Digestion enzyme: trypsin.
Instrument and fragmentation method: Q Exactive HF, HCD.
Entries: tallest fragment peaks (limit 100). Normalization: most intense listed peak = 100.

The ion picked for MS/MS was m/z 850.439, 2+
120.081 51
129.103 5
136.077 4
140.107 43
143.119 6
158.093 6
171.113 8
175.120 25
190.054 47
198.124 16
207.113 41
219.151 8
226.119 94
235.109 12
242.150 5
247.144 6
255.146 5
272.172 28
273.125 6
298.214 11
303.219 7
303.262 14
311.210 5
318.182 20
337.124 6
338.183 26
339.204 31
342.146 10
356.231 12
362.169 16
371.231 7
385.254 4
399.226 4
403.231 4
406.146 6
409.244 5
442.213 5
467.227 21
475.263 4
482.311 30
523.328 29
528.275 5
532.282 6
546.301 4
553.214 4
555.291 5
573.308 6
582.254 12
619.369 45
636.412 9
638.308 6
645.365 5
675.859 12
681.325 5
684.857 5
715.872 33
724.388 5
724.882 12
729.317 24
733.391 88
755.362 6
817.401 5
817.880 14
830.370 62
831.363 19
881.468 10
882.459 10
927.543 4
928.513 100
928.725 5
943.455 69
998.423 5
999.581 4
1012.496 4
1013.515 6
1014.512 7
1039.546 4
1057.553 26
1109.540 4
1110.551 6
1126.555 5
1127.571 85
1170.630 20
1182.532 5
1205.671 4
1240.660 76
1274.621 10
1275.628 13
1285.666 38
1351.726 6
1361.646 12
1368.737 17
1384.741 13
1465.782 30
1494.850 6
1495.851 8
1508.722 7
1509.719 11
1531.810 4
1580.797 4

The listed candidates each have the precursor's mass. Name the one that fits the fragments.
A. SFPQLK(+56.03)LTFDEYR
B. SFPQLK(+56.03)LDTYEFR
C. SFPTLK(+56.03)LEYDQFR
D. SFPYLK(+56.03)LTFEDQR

A. The b and y ion matches total 15 for A, 11 for B, 7 for C and 7 for D.

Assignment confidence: good, 90%
Assigned peaks:
| m/z | ion |
|---|---|
| 120.081 | imm F |
| 136.077 | imm Y |
| 158.093 | y(1)-NH3 |
| 175.120 | y(1) |
| 198.124 | internal PQ-CO |
| 207.113 | a(2) |
| 226.119 | internal PQ |
| 235.109 | b(2) |
| 242.150 | internal QL |
| 298.214 | internal LK(+56.03) |
| 338.183 | y(2) |
| 339.204 | internal PQL |
| 442.213 | b(4)-H2O |
| 467.227 | y(3) |
| 523.328 | internal PQLK(+56.03) |
| 555.291 | b(5)-H2O |
| 573.308 | b(5) |
| 582.254 | y(4) |
| 636.412 | internal PQLK(+56.03)L |
| 675.859 | y(10)-H2O++ |
| 684.857 | y(10)++ |
| 724.388 | y(11)-H2O++ |
| 724.882 | y(11)-NH3++ |
| 729.317 | y(5) |
| 733.391 | y(11)++ |
| 830.370 | y(6) |
| 943.455 | y(7) |
| 1110.551 | y(8)-NH3 |
| 1127.571 | y(8) |
| 1240.660 | y(9) |
| 1368.737 | y(10) |
| 1465.782 | y(11) |
| 1508.722 | b(12)-NH3 |
| 1509.719 | b(12)-NH3 isotope |